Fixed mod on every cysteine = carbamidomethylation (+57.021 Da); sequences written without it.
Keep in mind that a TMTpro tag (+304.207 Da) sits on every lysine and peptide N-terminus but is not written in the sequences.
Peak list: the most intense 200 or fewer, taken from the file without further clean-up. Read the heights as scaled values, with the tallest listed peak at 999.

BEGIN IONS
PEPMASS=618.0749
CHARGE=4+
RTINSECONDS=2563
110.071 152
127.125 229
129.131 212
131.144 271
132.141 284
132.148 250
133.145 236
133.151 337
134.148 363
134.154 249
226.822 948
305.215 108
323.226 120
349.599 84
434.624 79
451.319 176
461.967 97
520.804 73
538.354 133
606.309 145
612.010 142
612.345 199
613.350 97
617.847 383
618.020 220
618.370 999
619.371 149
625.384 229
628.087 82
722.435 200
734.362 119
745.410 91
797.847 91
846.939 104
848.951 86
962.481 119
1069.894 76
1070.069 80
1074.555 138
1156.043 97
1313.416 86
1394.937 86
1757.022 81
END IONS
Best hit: EGDQVEFHLHNHPSSK
Chance of being right: 99%
Lower-ranked matches: none found
Formula: C96[13C]14H167N27[15N]4O33 | Share of listed intensity explained: 48% | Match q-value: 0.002 | Protein: Copper-containing nitrite reductase (Bd2608, Q6MK08) | Residues: 91-106 | Taxon: Bdellovibrio bacteriovorus | Residues whose order the peaks leave open: E1-D3, V5-E6, F7-H8, L9-H12
Assigned peaks:
451.319: y1
538.354: y2
625.384: y3
722.435: y4
612.345: y8 2+
606.309: b3
734.362: b4
962.481: b6
745.410: y10-H2O 2+
110.071: immonium H
305.215: tag ion
127.125: tag reporter
129.131: tag reporter
131.144: tag reporter
132.141: tag reporter
132.148: tag reporter
133.145: tag reporter
133.151: tag reporter
134.148: tag reporter
134.154: tag reporter

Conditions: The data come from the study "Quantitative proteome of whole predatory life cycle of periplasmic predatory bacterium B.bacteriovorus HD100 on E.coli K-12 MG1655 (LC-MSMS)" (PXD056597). Species: Bdellovibrio bacteriovorus HD100. Recorded for this sample: strain: HD100 and K-12 MG1655; material: cell pellet; genotype: wild type; medium: Ca/HEPES buffer. The digest was prepared with trypsin. Measurements were performed with Orbitrap Fusion Lumos as the instrument.